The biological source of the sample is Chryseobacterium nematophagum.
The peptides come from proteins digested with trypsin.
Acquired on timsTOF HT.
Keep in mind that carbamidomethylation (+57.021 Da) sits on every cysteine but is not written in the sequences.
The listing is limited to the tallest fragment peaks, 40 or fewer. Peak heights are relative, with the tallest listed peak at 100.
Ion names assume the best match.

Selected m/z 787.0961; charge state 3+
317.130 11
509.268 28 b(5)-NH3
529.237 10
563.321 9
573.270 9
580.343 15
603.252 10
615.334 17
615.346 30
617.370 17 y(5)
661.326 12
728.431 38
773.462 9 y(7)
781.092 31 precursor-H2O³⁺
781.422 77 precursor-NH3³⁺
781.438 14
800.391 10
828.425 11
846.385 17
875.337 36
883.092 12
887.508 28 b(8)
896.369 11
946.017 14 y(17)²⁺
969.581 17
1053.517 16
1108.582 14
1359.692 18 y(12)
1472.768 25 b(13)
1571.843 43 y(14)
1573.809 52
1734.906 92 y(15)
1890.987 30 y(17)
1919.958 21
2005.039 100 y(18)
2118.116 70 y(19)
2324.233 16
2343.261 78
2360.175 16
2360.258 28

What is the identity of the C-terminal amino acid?
Residue: lysine (K).

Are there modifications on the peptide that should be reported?
None to report.

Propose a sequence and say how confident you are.
1. QLINGVYVIDIEDNGVSVQRK, probability 99%

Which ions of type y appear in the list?
y5, y7, y12, y14, y15, y17, y18 and y19.

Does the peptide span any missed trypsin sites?
Count: 1. Location: after R20.

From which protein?
T9SS C-terminal target domain-containing protein (D1631_17415, A0A3M7TKL3), residues 1480 to 1500; it is shared, with other genes numbering 1.

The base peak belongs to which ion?
m/z 2005.039 is y(18): the last 18 residues (NGVYVIDIEDNGVSVQRK), charge 1+.